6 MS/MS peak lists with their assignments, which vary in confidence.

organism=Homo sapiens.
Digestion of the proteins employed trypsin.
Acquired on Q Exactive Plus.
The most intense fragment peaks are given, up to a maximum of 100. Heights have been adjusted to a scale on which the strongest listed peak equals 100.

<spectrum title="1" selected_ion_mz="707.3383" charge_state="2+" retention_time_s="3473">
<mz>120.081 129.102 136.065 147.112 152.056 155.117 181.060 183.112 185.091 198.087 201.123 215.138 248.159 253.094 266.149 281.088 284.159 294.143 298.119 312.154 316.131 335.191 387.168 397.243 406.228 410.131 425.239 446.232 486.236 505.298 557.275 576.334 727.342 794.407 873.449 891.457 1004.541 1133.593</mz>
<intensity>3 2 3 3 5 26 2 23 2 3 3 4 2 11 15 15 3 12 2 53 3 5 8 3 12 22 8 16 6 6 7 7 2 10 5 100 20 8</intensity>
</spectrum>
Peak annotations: 147.11 (y1 +K), 248.16 (y2 +T), 335.19 (y3 +S), 406.23 (y4 +A), 505.30 (y5 +V), 576.33 (y6 +A), 794.41 (y8 +SM), 891.46 (y9 +P), 446.23 (y9++), 1004.54 (y10 +L), 1133.59 (y11 +E), 281.09 (b2 +S(ph)I), 410.13 (b3 +E), 129.10 (y1-H2O), 873.45 (y9-H2O), 183.11 (b2-H3PO4), 312.15 (b3-H3PO4), 425.24 (b4-H3PO4), 253.09 (a2), 185.09 (internal-PS), 298.12 (internal-PSM-H2O), 316.13 (internal-PSM), 387.17 (internal-PSMA), 486.24 (internal-PSMAV), 557.28 (internal-PSMAVA)
Peptide matches:
1. S(ph)IELPSMAVASTK (very strong)
Chemical formula: C57H101N14O23PS
Calculated mass: 1412.6622 Da
Precursor mass error: -0.1 ppm
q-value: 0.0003
Source protein: Lymphocyte-specific protein 1 (LSP1, P33241)
Neutral mass: 1412.662 Da
Order not fixed by the main ion series: S1-I2, S6-M7

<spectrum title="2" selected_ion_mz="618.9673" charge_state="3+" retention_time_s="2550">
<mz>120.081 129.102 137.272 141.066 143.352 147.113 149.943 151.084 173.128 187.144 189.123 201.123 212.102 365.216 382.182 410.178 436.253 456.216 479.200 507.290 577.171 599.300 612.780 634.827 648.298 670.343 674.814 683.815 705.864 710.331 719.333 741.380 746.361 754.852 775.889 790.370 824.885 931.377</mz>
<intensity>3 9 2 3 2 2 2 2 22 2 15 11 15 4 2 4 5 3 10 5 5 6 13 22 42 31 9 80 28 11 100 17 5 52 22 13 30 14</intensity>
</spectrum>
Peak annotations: 189.12 (y2 +LG), 410.18 (b4), 577.17 (b5 +S(ph)), 931.38 (b8 +PTR), 612.78 (b11++ +PPV), 648.30 (b12++ +A), 683.82 (b13++ +A), 719.33 (b14++ +A), 754.85 (b15++ +A), 790.37 (b16++ +A), 479.20 (b5-H3PO4), 634.83 (b13-H3PO4++), 674.81 (b13-H2O++), 670.34 (b14-H3PO4++), 710.33 (b14-H2O++), 705.86 (b15-H3PO4++), 741.38 (b16-H3PO4++), 824.89 (b17-H2O++), 382.18 (a4), 173.13 (internal-SL-CO), 201.12 (internal-SL), 365.22 (internal-PPVA), 436.25 (internal-PPVAA), 507.29 (internal-PPVAAA)
Peptide matches:
1. GSQHS(ph)PTRPPVAAAAASLG (strong)
Chemical formula: C75H124N25O28P
Calculated mass: 1853.8785 Da
Precursor mass error: +0.8 ppm
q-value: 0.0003
Source protein: Glucocorticoid-induced transcript 1 protein (GLCCI1, Q86VQ1)
Neutral mass: 1853.880 Da
Order not fixed by the main ion series: G1-H4, P6-R8, P9-V11, L18-G19

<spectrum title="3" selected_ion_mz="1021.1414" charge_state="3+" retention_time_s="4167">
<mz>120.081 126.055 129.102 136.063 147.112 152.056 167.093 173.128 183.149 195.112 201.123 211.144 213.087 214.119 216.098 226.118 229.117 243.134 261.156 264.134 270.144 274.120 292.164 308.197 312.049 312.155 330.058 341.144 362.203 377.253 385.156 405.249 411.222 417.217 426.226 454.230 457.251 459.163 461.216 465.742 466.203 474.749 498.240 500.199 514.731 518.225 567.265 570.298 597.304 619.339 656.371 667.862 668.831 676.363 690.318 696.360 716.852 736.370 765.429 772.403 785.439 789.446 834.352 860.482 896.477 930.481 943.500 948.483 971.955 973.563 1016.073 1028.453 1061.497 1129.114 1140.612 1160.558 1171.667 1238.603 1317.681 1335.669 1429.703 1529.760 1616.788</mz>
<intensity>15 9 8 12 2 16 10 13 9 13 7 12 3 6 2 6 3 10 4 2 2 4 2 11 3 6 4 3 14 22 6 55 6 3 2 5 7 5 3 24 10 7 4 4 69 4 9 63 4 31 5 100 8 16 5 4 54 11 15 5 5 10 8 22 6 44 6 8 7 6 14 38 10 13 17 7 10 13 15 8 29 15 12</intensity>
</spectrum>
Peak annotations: 147.11 (y1 +K), 261.16 (y2 +N), 362.20 (y3 +T), 676.36 (y6 +NTV), 789.45 (y7 +I), 860.48 (y8 +A), 973.56 (y9 +L), 1171.67 (y11 +PT), 201.12 (b2 +SI), 129.10 (y1-H2O), 656.37 (y13-H3PO4++), 500.20 (b5-H2O), 173.13 (a2)
Peptide matches:
1. SIDSDSLGMEC(cam)IISGSAS(ph)PTLAINTVTNK (weak)
2. SIDS(ph)DSLGMEC(cam)IISGSASPTLAINTVTNK (very weak)
3. SIDSDS(ph)LGMEC(cam)IISGSASPTLAINTVTNK (very weak)
4. S(ph)IDSDSLGMEC(cam)IISGSASPTLAINTVTNK (very weak)
Neutral mass: 3060.402 Da

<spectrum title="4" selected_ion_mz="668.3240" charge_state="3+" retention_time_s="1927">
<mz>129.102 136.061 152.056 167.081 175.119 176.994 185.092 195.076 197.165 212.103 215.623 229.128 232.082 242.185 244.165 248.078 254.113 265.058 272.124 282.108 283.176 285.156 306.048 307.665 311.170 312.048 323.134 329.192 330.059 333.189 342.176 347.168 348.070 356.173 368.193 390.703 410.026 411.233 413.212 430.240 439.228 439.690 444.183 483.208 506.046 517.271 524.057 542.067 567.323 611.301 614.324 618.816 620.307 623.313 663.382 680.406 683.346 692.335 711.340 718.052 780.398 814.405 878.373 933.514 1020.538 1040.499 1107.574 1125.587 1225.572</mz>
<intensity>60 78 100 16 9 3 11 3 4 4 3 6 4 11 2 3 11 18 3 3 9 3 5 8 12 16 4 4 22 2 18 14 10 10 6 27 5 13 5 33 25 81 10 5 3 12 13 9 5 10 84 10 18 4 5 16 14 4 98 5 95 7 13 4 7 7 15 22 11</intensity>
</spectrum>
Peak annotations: 175.12 (y1 +R), 333.19 (y3 +SA), 430.24 (y4 +P), 215.62 (y4++), 517.27 (y5 +S), 614.32 (y6 +P), 307.67 (y6++), 878.37 (y8 +PS(ph)), 439.69 (y8++), 483.21 (y9++ +S), 242.19 (b2 +LK), 680.41 (b8), 1125.59 (b13), 229.13 (y2-NH3), 413.21 (y4-NH3), 683.35 (y7-H3PO4), 342.18 (y7-H3PO4++), 780.40 (y8-H3PO4), 390.70 (y8-H3PO4++), 1225.57 (y13-H3PO4), 663.38 (b8-NH3), 933.51 (b11-H2O), 1020.54 (b12-H2O), 1107.57 (b13-H2O), 167.08 (internal-PS-H2O), 185.09 (internal-PS), 212.10 (internal-PGG), 254.11 (internal-PSS-H2O), 265.06 (internal-PS(ph)), 272.12 (internal-PSS), 283.18 (internal-KPG), 285.16 (internal-GVGA), 311.17 (internal-PGGV), 368.19 (internal-PGGVG), 439.23 (internal-PGGVGA)
Peptide matches:
1. LKPGGVGAPSSSSPS(ph)PSPSAR (very strong)
Chemical formula: C81H136N25O32P
Calculated mass: 2001.9521 Da
Precursor mass error: -1.0 ppm
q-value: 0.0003
Source protein: Symplekin (SYMPK, Q92797)
Neutral mass: 2001.950 Da
Order not fixed by the main ion series: L1-K2, P3-A8, P9-S12, P14-S15, S19-A20

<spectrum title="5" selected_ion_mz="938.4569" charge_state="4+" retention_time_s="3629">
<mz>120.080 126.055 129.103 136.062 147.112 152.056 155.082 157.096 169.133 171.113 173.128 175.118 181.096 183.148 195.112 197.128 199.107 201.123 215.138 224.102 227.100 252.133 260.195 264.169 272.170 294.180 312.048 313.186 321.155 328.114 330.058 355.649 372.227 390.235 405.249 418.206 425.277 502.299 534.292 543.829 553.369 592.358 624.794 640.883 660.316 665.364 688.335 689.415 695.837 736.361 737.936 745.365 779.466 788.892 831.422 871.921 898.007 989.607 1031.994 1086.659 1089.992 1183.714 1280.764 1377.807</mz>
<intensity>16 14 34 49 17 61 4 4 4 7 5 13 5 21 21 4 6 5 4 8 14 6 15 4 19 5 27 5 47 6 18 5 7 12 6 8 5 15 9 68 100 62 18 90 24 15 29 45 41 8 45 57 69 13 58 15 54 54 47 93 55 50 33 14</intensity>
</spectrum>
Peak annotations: 147.11 (y1 +K), 260.20 (y2 +L), 553.37 (y5 +PPV), 779.47 (y7 +PE), 390.24 (y7++), 989.61 (y9 +PL), 1086.66 (y10 +P), 543.83 (y10++), 1183.71 (y11 +P), 592.36 (y11++), 1280.76 (y12 +P), 640.88 (y12++), 1377.81 (y13 +P), 689.42 (y13++), 737.94 (y14++ +P), 313.19 (b3 +KPS), 157.10 (b3++), 272.17 (b7+++), 129.10 (y1-H2O), 898.01 (y18-H3PO4++), 736.36 (b14-NH3++), 155.08 (internal-PG), 169.13 (internal-PV-CO), 171.11 (internal-AV), 195.11 (internal-PP), 197.13 (internal-PV), 199.11 (internal-PE-CO), 227.10 (internal-PE), 252.13 (internal-PPG), 294.18 (internal-PPV), 405.25 (internal-PPPL), 502.30 (internal-KYPL), 534.29 (internal-PPLPE)
Peptide matches:
1. KPSKYPLC(cam)SADAAVSTT(ph)PPGS(ph)PPPPPPLPEPPVLK at M+1 (very weak)
2. KPSKYPLC(cam)SADAAVS(ph)TTPPGS(ph)PPPPPPLPEPPVLK at M+1 (very weak)
3. KPSKYPLC(cam)S(ph)ADAAVSTTPPGS(ph)PPPPPPLPEPPVLK at M+1 (very weak)
4. KPSKY(ph)PLC(cam)SADAAVSTTPPGS(ph)PPPPPPLPEPPVLK at M+1 (very weak)
Neutral mass: 3749.798 Da (M+1 peak)

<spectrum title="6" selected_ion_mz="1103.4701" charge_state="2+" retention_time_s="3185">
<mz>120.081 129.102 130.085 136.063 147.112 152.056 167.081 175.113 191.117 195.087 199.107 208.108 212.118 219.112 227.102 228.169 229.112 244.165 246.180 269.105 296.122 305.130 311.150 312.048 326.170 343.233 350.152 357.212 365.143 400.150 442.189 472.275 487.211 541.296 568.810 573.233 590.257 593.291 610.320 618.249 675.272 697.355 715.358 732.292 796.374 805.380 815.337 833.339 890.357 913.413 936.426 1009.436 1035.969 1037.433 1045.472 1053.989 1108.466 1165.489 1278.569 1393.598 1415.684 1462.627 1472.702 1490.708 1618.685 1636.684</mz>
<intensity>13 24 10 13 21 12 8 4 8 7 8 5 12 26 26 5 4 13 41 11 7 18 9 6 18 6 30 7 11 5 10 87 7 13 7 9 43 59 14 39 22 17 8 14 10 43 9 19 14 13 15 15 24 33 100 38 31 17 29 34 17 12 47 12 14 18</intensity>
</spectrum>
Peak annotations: 147.11 (y1 +K), 246.18 (y2 +V), 472.28 (y4 +PE), 219.11 (b2 +FA), 350.15 (b3 +M), 618.25 (b5 +MH), 675.27 (b6 +G), 732.29 (b7 +G), 833.34 (b8 +T), 890.36 (b9 +G), 1037.43 (b10 +F), 1108.47 (b11 +A), 1165.49 (b12 +G), 1278.57 (b13 +I), 1393.60 (b14 +D), 129.10 (y1-H2O), 130.09 (y1-NH3), 228.17 (y2-H2O), 357.21 (y3-H2O), 541.30 (y5-H3PO4), 715.36 (y7-H3PO4), 1490.71 (y16-H3PO4), 815.34 (b8-H2O), 1462.63 (b15-H2O), 1636.68 (b17-H3PO4), 191.12 (a2), 590.26 (a5), 1009.44 (a10), 195.09 (internal-HG), 199.11 (internal-PE-CO), 227.10 (internal-PE), 269.11 (internal-MH), 326.17 (internal-PEV), 120.08 (immonium F)
Peptide matches:
1. FAMMHGGTGFAGIDSSS(ph)PEVK (strong)
2. FAMMHGGTGFAGIDS(ph)SSPEVK (very weak)
Chemical formula: C92H141N24O33PS2
Calculated mass: 2204.9272 Da
Precursor mass error: -0.7 ppm
Source protein: Poly(rC)-binding protein 1 (PCBP1, Q15365)
Neutral mass: 2204.926 Da
Order not fixed by the main ion series: F1-A2, M4-H5, S15-S17, P18-E19